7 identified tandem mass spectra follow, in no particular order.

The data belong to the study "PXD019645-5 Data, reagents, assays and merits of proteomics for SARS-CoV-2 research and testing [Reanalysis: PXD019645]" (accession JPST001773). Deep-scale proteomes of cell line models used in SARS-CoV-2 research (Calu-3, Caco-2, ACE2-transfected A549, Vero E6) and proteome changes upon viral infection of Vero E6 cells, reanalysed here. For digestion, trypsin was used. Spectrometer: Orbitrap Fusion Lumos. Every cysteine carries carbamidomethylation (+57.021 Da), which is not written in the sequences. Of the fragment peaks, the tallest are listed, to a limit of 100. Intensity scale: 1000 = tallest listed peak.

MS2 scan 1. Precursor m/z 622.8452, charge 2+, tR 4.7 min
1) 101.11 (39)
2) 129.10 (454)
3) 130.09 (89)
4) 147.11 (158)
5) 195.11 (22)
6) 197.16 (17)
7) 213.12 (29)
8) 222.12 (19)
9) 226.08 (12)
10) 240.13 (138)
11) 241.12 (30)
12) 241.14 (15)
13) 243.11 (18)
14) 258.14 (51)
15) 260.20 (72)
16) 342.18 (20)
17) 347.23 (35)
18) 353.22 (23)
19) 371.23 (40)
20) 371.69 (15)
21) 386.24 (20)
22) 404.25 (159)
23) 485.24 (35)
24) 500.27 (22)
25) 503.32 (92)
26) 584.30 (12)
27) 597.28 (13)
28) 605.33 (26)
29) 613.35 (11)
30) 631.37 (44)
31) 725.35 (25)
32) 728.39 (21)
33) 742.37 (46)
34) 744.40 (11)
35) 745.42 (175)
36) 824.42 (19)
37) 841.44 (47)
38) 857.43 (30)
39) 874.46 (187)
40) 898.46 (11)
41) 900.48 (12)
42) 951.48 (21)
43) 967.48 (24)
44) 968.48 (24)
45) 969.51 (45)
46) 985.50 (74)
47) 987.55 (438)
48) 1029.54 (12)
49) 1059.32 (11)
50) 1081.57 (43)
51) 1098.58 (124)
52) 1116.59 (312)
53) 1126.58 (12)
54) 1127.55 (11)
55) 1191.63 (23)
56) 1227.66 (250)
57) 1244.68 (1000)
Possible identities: {"KELENQVGSLK": "99%"}
Assigned peaks:
m/z 101.11: a1
m/z 129.10: y1-H2O
m/z 130.09: y1-NH3
m/z 147.11: y1
m/z 240.13: b2-H2O
m/z 241.12: b2-NH3
m/z 243.11: int NQ
m/z 258.14: b2
m/z 260.20: y2
m/z 342.18: int NQV
m/z 347.23: y3
m/z 353.22: b3-H2O
m/z 371.23: b3
m/z 371.69: b6^2+
m/z 386.24: y4-H2O
m/z 404.25: y4
m/z 485.24: int LENQ
m/z 500.27: b4
m/z 503.32: y5
m/z 597.28: b5-NH3
m/z 631.37: y6
m/z 725.35: b6-NH3
m/z 728.39: y7-NH3
m/z 742.37: b6
m/z 745.42: y7
m/z 824.42: b7-NH3
m/z 841.44: b7
m/z 857.43: y8-NH3
m/z 874.46: y8
m/z 898.46: b8
m/z 967.48: b9-H2O
m/z 968.48: b9-NH3
m/z 985.50: b9
m/z 987.55: y9
m/z 1098.58: b10
m/z 1116.59: y10
m/z 1244.68: prec

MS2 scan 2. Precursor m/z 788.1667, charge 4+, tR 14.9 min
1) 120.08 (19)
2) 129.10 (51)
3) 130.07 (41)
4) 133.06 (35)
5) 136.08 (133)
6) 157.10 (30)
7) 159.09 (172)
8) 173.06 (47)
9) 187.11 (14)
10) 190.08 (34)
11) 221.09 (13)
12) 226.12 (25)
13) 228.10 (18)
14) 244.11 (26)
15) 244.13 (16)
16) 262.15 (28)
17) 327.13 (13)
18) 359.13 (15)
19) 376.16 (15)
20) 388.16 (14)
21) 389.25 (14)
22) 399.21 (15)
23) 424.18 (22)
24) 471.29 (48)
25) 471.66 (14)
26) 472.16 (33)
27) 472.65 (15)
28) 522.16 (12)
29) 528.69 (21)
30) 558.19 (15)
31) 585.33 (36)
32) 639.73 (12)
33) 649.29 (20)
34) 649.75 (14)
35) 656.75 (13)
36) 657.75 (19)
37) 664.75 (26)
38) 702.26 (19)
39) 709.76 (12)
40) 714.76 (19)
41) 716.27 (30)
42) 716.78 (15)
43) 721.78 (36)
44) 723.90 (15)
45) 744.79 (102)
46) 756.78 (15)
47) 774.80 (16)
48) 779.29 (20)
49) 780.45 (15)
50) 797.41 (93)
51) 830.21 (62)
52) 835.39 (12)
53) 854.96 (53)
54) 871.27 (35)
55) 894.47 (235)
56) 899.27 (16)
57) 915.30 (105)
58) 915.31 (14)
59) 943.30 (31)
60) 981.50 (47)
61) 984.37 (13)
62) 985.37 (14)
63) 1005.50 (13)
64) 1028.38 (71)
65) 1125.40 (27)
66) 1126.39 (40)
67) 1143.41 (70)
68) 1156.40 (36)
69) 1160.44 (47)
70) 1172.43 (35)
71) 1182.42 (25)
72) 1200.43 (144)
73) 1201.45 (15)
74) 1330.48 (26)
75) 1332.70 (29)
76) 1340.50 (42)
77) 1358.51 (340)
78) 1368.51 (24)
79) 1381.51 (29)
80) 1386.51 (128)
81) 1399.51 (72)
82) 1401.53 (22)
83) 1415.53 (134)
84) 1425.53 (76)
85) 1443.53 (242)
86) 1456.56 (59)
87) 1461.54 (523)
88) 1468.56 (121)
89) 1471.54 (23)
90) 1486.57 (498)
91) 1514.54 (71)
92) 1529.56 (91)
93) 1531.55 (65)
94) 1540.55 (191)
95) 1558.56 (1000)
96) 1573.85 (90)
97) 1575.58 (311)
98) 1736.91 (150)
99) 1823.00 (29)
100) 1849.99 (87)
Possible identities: {"KFICISDLRAQIAGYLYGVSPPDNPQVK": "90%"}
Assigned peaks:
m/z 120.08: imm F
m/z 129.10: y1-H2O
m/z 136.08: imm Y
m/z 389.25: b3
m/z 399.21: y7^2+
m/z 471.29: y4
m/z 585.33: y5
m/z 797.41: y7
m/z 894.47: y8
m/z 981.50: y9
m/z 1332.70: b11
m/z 1573.85: b14
m/z 1736.91: b15
m/z 1849.99: b16

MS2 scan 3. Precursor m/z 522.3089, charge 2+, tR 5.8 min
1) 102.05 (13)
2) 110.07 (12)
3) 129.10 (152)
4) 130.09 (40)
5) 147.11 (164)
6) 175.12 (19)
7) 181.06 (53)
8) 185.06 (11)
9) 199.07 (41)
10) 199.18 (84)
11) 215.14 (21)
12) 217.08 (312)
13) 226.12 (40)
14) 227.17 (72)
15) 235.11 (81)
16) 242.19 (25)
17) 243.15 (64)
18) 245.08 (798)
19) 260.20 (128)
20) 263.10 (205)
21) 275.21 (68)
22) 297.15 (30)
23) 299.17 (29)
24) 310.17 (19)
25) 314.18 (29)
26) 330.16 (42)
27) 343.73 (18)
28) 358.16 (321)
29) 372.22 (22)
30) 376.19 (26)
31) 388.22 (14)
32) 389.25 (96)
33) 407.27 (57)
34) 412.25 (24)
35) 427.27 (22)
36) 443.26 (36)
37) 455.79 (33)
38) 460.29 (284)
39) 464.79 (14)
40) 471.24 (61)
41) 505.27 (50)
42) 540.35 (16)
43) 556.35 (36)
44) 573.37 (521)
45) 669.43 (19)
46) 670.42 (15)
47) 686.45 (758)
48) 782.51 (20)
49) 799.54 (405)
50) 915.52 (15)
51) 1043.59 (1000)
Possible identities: {"DEILLANKK": "99%"}
Assigned peaks:
m/z 102.05: imm E
m/z 129.10: y1-H2O
m/z 130.09: y1-NH3
m/z 147.11: y1
m/z 199.18: int IL-CO
m/z 217.08: a2
m/z 227.17: int IL
m/z 243.15: int NK
m/z 245.08: b2
m/z 275.21: y2
m/z 299.17: int LAN
m/z 314.18: int ANK
m/z 330.16: a3
m/z 343.73: y6^2+
m/z 358.16: b3
m/z 372.22: y3-NH3
m/z 389.25: y3
m/z 412.25: int LLAN
m/z 427.27: int LANK
m/z 443.26: y4-NH3
m/z 455.79: y8-H2O^2+
m/z 460.29: y4
m/z 464.79: y8^2+
m/z 471.24: b4
m/z 556.35: y5-NH3
m/z 573.37: y5
m/z 686.45: y6
m/z 782.51: y7-NH3
m/z 799.54: y7

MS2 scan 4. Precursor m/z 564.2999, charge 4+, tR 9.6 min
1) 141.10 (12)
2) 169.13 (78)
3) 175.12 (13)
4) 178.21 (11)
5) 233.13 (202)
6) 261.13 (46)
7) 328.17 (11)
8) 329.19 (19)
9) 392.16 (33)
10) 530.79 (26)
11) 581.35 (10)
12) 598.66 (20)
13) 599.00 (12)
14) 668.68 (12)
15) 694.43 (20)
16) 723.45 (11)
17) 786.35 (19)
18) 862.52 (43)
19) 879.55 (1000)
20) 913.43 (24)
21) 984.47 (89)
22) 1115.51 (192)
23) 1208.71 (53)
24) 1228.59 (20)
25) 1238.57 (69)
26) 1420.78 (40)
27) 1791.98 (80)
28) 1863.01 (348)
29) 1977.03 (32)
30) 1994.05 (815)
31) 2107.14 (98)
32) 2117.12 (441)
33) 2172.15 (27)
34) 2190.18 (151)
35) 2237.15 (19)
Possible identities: {"M[+15.9949]IMATNRPDTLDPALLRPGR": "90%"}
Assigned peaks:
m/z 175.12: y1
m/z 233.13: a2
m/z 261.13: b2
m/z 328.17: b3-CH4SO
m/z 329.19: y3
m/z 392.16: b3
m/z 581.35: y5-NH3
m/z 694.43: y6-NH3
m/z 862.52: y8-NH3
m/z 879.55: y8
m/z 913.43: b8-H2O
m/z 1208.71: y11
m/z 1420.78: y13
m/z 1791.98: y16
m/z 1863.01: y17
m/z 1977.03: y18-NH3
m/z 1994.05: y18
m/z 2107.14: y19

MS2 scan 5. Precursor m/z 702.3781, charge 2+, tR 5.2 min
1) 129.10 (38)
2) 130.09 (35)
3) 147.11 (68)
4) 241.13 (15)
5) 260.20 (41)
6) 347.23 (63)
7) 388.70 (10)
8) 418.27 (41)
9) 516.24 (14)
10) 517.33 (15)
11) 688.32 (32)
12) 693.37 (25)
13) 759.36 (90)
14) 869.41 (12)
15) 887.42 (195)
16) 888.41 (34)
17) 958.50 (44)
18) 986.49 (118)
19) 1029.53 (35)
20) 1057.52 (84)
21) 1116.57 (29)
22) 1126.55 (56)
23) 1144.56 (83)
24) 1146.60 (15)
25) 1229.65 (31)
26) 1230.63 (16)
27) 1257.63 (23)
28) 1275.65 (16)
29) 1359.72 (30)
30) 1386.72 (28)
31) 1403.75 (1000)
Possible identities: {"TREETAAQVASLK": "99%"}
Assigned peaks:
m/z 129.10: y1-H2O
m/z 130.09: y1-NH3
m/z 147.11: y1
m/z 241.13: b2-NH3
m/z 260.20: y2
m/z 347.23: y3
m/z 418.27: y4
m/z 516.24: b4
m/z 517.33: y5
m/z 688.32: b6
m/z 693.37: prec-H2O^2+
m/z 759.36: b7
m/z 869.41: b8-H2O
m/z 887.42: b8
m/z 958.50: a9
m/z 986.49: b9
m/z 1029.53: a10
m/z 1057.52: b10
m/z 1116.57: a11
m/z 1126.55: b11-H2O
m/z 1144.56: b11
m/z 1146.60: y11
m/z 1403.75: prec

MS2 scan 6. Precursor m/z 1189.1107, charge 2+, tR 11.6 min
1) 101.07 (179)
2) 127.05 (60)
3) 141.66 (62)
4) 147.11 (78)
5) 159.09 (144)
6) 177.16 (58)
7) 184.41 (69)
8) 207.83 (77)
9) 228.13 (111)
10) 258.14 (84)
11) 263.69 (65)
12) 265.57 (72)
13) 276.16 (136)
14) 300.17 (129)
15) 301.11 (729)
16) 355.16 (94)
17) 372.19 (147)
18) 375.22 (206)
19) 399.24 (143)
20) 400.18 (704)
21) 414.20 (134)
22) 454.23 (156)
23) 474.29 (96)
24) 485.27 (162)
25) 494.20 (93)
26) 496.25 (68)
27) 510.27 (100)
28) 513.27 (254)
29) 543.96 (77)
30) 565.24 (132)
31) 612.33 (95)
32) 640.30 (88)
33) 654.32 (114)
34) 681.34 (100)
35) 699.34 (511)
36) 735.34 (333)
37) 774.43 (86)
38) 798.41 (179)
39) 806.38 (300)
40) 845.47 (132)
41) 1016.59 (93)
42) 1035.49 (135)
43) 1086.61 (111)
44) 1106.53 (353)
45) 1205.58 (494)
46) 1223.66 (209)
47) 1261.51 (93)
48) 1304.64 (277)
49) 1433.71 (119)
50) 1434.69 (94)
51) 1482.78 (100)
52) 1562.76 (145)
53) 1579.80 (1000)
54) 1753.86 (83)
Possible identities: {"GDQVLWVPGSDHAGIATQAVVEK": "99%"}
Assigned peaks:
m/z 101.07: imm Q
m/z 147.11: y1
m/z 159.09: imm W
m/z 228.13: int QV
m/z 258.14: y2-H2O
m/z 276.16: y2
m/z 300.17: int LW
m/z 301.11: b3
m/z 372.19: a4
m/z 375.22: y3
m/z 399.24: int VLW
m/z 400.18: b4
m/z 474.29: y4
m/z 485.27: a5
m/z 496.25: b5-NH3
m/z 513.27: b5
m/z 565.24: int PGSDHA
m/z 612.33: y12^2+
m/z 681.34: b6-H2O
m/z 699.34: b6
m/z 774.43: y7
m/z 798.41: b7
m/z 845.47: y8
m/z 1086.61: y11
m/z 1223.66: y12
m/z 1562.76: y16-NH3
m/z 1579.80: y16

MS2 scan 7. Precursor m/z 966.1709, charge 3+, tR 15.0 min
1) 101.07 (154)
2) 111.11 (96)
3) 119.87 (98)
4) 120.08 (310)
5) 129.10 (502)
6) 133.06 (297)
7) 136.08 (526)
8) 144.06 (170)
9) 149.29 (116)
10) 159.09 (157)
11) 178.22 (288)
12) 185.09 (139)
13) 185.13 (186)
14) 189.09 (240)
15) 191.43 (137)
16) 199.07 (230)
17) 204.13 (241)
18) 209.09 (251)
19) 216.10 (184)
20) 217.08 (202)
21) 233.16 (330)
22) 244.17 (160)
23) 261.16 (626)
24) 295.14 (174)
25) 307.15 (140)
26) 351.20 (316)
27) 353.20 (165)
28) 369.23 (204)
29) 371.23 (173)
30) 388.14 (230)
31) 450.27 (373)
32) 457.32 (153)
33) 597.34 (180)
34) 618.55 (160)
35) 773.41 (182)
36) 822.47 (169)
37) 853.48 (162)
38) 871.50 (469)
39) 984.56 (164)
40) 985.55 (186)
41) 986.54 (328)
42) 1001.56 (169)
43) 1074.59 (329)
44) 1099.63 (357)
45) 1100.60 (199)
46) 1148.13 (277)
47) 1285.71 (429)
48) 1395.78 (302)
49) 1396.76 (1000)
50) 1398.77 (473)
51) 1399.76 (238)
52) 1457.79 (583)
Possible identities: {"DTNGSQFFITTVKTAWLDGKHVVFGK": "90%"}
Assigned peaks:
m/z 101.07: imm Q
m/z 120.08: imm F
m/z 129.10: y1-H2O
m/z 159.09: imm W
m/z 189.09: a2
m/z 199.07: b2-H2O
m/z 204.13: y2
m/z 217.08: b2
m/z 351.20: y3
m/z 388.14: b4
m/z 450.27: y4
m/z 986.54: y9
m/z 1099.63: y10
m/z 1285.71: y11
m/z 1457.79: y13